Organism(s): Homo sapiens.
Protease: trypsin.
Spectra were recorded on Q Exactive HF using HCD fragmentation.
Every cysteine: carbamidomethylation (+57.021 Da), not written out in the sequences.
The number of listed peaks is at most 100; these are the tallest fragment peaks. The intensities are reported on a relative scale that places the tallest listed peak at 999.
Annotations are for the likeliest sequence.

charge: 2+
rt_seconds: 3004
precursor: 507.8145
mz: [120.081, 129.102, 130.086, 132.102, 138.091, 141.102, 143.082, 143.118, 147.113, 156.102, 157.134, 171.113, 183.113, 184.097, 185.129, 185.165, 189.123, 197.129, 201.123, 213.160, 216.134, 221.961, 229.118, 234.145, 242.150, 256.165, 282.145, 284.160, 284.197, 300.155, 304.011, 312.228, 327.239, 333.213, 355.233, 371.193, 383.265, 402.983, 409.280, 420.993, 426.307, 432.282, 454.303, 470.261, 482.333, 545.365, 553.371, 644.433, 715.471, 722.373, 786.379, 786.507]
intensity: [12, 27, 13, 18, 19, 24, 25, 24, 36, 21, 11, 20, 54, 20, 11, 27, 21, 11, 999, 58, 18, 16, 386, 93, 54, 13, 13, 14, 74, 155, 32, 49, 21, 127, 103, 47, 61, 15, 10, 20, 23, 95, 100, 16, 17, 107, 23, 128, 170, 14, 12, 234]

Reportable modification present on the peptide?
Nope.

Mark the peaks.
147.113 = y1, 234.145 = y2, 333.213 = y3, 432.282 = y4, 545.365 = y5, 644.433 = y6, 715.471 = y7, 786.507 = y8, 229.118 = b2, 300.155 = b3, 371.193 = b4, 470.261 = b5, 129.102 = y1-H2O, 130.086 = y1-NH3, 216.134 = y2-H2O, 282.145 = b3-H2O, 201.123 = a2, 143.082 = AA internal, 143.118 = AV-CO internal, 157.134 = LA-CO internal, 171.113 = AV internal, 185.129 = LA internal, 185.165 = VL-CO internal, 213.160 = VL internal, 242.150 = AAV internal, 256.165 = LAA internal, 284.197 = AVL internal, 312.228 = VLV internal, 355.233 = LAAV internal, 383.265 = AVLV internal

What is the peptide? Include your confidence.
DLAAVLVVSK
Confidence in the match: confident
Other possibilities: nothing close

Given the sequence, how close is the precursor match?
The computed m/z is 507.8133; the error is therefore +2.3 ppm.